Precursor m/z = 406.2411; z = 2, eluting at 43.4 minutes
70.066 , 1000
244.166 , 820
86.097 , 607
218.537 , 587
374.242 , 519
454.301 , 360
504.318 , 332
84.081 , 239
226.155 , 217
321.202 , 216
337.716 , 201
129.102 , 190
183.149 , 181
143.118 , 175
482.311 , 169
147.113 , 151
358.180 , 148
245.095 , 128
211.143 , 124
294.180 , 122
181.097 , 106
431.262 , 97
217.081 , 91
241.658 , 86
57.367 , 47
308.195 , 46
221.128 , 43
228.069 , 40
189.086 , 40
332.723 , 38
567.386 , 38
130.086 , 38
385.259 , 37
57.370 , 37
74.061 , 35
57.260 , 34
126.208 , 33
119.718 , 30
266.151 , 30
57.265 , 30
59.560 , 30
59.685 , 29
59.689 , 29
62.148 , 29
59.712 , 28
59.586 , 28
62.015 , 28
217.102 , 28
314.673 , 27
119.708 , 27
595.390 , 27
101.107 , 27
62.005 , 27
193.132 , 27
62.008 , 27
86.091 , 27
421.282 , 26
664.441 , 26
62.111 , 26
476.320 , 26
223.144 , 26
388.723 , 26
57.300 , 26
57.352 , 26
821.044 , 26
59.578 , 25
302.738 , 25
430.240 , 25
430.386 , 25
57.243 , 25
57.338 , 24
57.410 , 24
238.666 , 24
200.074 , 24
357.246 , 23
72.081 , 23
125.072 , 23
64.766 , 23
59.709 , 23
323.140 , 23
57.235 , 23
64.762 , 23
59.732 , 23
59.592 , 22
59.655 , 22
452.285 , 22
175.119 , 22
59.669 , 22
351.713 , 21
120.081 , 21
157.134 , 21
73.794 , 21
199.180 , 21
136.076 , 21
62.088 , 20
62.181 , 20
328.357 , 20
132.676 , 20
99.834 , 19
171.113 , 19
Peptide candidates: {"M(ox)PIPLPK": "confident, 99%"}
Formula: C38H66N8O9S
Mass error: +0.4 ppm
Matched intensity: 59%
Bonds covered: 6 of 6
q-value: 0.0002
Protein match: Isoform A of Arginine kinase 1 (Argk1, P48610-2)
Organism: Drosophila melanogaster
Order not fixed by the main ion series: none
Peak labels:
mz,ion
147.113,y1
244.166,y2
357.246,y3
454.301,y4
567.386,y5
664.441,y6
332.723,y6^2
245.095,b2
358.180,b3
129.102,y1-H2O
130.086,y1-NH3
226.155,y2-H2O
181.097,b2-CH4SO
294.180,b3-CH4SO
504.318,b5-CH4SO
217.102,a2
374.242,precursor-CH4SO^2
308.195,internal PIP
421.282,internal PIPL
70.066,Imm-P
84.081,Imm-K-NH3
86.097,Imm-L/I
101.107,Imm-K

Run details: Species of origin: Drosophila melanogaster. Recorded for this sample: material: flight muscle. enzyme=trypsin. Acquired on Q Exactive HF with HCD.